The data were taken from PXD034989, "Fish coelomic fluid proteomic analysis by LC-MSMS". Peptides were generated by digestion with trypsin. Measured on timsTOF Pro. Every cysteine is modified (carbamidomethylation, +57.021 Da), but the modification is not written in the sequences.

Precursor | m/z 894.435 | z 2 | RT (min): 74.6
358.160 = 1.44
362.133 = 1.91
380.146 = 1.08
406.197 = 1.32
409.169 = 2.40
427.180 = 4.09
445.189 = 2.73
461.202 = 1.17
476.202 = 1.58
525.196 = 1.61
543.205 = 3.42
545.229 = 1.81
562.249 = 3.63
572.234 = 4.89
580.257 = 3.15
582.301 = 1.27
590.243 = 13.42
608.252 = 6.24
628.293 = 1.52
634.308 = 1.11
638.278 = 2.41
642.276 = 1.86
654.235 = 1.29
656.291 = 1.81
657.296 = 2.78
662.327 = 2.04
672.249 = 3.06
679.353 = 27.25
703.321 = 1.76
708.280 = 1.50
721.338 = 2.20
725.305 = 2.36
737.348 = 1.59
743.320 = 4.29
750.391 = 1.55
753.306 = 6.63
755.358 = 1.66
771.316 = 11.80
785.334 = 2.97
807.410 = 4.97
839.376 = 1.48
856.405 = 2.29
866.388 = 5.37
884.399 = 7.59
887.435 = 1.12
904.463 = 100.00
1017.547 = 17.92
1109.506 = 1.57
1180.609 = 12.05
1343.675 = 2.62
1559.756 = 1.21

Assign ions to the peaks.
582.301 [y4], 679.353 [y5 +P], 750.391 [y6 +A], 807.410 [y7 +G], 904.463 [y8 +P], 1017.547 [y9 +L], 1180.609 [y10 +Y], 1343.675 [y11 +Y], 1559.756 [y13 +ES], 358.160 [b3 +EVE], 445.189 [b4 +S], 608.252 [b5 +Y], 771.316 [b6 +Y], 884.399 [b7 +L], 1109.506 [b10 +PGA], 662.327 [y5-17], 887.435 [y8-17], 427.180 [b4-18], 590.243 [b5-18], 753.306 [b6-18], 866.388 [b7-18], 580.257 [a5], 743.320 [a6], 856.405 [a7], 362.133 [internal-ESY-18], 380.146 [internal-ESY], 543.205 [internal-ESYY]

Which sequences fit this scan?
EVESYYLPGAPPFYR (99%)

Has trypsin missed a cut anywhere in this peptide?
No, none.

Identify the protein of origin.
Uncharacterized protein LOC113062365 (LOC113062365, A0A6P6LTY4, Carassius auratus), residues 140 to 154; the same sequence is also encoded elsewhere (other genes: 1).